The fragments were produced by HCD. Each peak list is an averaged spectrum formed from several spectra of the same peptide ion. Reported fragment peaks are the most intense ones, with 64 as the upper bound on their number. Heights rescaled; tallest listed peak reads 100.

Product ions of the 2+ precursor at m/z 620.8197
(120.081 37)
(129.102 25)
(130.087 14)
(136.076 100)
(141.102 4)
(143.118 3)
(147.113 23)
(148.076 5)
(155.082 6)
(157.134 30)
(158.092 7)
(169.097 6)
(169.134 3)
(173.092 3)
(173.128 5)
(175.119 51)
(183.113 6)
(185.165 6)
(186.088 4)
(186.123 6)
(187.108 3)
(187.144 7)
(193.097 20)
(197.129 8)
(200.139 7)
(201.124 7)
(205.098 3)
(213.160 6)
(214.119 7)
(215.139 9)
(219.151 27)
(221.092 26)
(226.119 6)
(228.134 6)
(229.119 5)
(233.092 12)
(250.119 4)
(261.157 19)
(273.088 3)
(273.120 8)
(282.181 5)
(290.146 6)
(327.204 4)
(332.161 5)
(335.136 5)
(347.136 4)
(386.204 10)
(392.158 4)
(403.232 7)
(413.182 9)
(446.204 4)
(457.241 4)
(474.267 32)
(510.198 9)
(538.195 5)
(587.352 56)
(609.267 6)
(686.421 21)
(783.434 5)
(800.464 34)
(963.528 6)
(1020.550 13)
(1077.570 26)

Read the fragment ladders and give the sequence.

The precursor at m/z 620.8197, charge 2+, has a neutral mass of 1239.625 Da.

Reading the y ions from the C-terminus, with water plus a proton (19.018) as the start:
y1 175.119: +156.101 = R
y2 290.146: +115.027 = D
y3 403.232: +113.086 = L/I
y4 474.267: +71.035 = A
y5 587.352: +113.085 = L/I
y6 686.421: +99.069 = V
y7 800.464: +114.043 = N
y8 963.528: +163.064 = Y
y9 1020.550: +57.022 = G
y10 1077.570: +57.020 = G
Beyond the last y ion, up to the whole peptide (MH+): 163.06 = Y

The matched peptide reads YGGYNVIALDR and has a calculated mass of 1239.625 Da. Note that the steps do not separate L from I.

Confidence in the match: 99%
Assigned peaks: imm(Y) (136.076), y1-NH3 (158.092), y1 (175.119), VI-CO internal (185.165), NV-CO internal (186.123), a2 (193.097), LD-CO internal (201.124), VI internal (213.160), NV internal (214.119), b2 (221.092), LD internal (229.119), a3 (250.119), y2-NH3 (273.120), y2 (290.146), NVI internal (327.204), GYN internal (335.136), y3-NH3 (386.204), GGYN internal (392.158), y3 (403.232), y4-NH3 (457.241), y4 (474.267), b5-NH3 (538.195), y5 (587.352), y6 (686.421), y7-NH3 (783.434), y7 (800.464), y8 (963.528), y9 (1020.550), y10 (1077.570)